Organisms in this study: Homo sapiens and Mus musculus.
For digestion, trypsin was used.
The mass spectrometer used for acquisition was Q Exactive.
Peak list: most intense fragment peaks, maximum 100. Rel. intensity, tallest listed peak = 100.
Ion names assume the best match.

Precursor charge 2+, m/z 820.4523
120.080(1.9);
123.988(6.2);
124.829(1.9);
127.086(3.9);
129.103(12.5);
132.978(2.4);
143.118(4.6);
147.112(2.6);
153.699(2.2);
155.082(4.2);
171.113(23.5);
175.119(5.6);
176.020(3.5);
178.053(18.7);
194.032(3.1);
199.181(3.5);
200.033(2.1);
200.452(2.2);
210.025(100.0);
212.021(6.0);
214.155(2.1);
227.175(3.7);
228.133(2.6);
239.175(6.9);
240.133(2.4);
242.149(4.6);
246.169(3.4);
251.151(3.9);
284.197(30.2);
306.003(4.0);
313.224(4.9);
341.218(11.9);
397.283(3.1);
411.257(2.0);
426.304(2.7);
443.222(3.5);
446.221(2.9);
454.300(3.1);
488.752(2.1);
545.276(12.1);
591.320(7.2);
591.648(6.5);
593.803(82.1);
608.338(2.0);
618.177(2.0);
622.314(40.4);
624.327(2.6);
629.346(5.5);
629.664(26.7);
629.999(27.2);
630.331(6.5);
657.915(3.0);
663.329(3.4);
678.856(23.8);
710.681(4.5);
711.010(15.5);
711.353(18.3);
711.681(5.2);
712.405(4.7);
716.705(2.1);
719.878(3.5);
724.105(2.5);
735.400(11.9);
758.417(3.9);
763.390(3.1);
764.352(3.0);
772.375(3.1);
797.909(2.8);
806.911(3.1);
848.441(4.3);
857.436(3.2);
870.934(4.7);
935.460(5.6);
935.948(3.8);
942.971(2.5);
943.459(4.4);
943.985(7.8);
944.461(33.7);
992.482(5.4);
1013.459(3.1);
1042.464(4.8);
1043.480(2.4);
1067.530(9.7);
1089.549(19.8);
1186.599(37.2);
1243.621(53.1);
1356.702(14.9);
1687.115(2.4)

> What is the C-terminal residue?
R, arginine.

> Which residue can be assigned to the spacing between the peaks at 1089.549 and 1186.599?
Difference 97.050, in line with proline (P) (residue mass 97.053).

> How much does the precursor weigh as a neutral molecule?
1638.890 Da, i.e. (m/z − 1.00728) × 2.

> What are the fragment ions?
127.086 = GP-28 internal, 143.118 = a2, 155.082 = GP internal, 171.113 = b2, 175.119 = y1, 199.181 = IL-28 internal, 227.175 = IL internal, 284.197 = b3, 397.283 = b4, 426.304 = a5, 454.300 = b5, 545.276 = y11^2+, 593.803 = y12^2+, 622.314 = y13^2+, 663.329 = y6, 678.856 = y14^2+, 735.400 = y15^2+, 848.441 = y8, 1089.549 = y11, 1186.599 = y12, 1243.621 = y13, 1356.702 = y14

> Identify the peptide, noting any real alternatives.
- AVILGPPGSGKGTVCQR: 0.99

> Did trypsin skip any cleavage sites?
1 left uncut: after K11.

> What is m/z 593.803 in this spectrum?
It is y12^2+ at m/z 593.803: the last 12 residues (PPGSGKGTVCQR), charge 2+.